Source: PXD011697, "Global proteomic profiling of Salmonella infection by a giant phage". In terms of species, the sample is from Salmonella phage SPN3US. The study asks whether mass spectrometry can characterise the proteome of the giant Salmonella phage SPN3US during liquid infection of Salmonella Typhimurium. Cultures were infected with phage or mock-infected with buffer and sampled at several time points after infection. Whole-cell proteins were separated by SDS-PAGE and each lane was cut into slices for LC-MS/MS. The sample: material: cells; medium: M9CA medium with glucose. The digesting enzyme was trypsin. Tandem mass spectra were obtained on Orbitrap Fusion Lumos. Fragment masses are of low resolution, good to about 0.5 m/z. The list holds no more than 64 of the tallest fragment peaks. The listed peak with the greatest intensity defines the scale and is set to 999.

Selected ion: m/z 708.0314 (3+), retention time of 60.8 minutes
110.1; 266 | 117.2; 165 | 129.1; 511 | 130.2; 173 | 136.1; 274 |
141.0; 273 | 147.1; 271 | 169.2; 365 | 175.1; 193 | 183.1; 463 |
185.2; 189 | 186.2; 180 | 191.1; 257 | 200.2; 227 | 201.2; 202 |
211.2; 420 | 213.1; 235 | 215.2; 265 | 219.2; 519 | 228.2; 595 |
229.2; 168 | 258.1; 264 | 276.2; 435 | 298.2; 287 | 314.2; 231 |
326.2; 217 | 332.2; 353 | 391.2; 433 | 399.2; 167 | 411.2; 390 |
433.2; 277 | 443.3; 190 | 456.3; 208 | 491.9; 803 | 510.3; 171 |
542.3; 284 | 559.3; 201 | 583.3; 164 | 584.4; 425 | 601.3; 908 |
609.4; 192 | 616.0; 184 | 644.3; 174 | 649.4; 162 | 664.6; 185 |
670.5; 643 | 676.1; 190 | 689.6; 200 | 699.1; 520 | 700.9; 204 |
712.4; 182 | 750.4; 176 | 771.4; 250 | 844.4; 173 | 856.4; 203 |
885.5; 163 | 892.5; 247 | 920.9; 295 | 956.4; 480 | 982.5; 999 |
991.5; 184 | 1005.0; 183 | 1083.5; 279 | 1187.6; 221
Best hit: LPAELVVHENQYQPLDEK
Confidence: 0.99
Not ruled out: none close
Calculated monoisotopic mass: 2121.0742 Da
Share of listed intensity explained: 38%
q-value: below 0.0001
Neutral mass: 2121.072 Da
Assigned peaks:
- imm H, 110.1
- y1-18, 129.1
- imm Y, 136.1
- y1, 147.1
- a2, 183.1
- b2, 211.2
- y2-18, 258.1
- y2, 276.2
- y3, 391.2
- b4, 411.2
- y5-18, 583.3
- y5, 601.3
- b11^2, 616.0
- y17^3, 670.5
- y11^2, 700.9
- y12^2, 750.4
- y14^2, 856.4
- y7, 892.5
- y15^2, 920.9
- y16^2, 956.4
- y17^2, 1005.0